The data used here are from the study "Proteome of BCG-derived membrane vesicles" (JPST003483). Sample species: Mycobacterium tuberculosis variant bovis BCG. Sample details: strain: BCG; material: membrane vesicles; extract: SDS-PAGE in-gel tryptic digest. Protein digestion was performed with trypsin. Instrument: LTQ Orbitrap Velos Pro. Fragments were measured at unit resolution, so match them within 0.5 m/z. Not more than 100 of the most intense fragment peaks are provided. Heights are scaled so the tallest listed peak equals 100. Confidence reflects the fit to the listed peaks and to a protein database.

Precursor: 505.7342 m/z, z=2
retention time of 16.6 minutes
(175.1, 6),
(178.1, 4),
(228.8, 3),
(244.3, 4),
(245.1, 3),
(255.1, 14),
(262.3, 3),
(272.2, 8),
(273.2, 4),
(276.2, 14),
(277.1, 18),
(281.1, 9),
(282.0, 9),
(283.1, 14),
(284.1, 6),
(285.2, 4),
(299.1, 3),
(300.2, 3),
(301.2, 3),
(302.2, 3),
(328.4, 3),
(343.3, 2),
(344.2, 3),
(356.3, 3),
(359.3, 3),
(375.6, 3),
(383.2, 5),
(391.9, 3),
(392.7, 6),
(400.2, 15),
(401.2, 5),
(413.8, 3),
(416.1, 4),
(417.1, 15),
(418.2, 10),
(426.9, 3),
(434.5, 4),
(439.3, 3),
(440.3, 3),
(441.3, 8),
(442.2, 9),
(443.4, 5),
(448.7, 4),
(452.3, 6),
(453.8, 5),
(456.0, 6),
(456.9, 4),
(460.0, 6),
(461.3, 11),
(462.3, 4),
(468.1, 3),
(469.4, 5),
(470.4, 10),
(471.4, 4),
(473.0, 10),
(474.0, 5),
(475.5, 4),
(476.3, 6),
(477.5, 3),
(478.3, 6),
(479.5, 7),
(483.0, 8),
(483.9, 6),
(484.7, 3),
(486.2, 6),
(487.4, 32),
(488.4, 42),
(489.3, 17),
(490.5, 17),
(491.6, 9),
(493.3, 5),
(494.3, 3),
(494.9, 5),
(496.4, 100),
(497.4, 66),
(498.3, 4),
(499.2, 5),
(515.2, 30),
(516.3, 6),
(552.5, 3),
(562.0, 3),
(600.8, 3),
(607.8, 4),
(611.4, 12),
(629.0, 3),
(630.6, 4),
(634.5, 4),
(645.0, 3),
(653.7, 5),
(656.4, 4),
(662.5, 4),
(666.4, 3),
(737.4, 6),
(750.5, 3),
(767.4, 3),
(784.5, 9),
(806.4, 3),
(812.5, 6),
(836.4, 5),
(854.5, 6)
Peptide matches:
1) RQDDFSSR (secure, 99%)
PTMs: none
Elemental formula: C40H63N15O16
Theoretical neutral mass: 1009.4577 Da
Share of listed intensity explained: 23%
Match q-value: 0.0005
From protein: Phosphatidylglycerol--prolipoprotein diacylglyceryl transferase (lgt, P9WK93)
Protein positions: 449-456
Residues the ladder does not order: R1-D3, F5-S6
Ions assigned:
496.4: y4
515.2: b4
400.2: b3
611.4: y5
516.3: b4 13C
175.1: y1
478.3: y4-H2O
383.2: b3-NH3
401.2: b3 13C
262.3: y2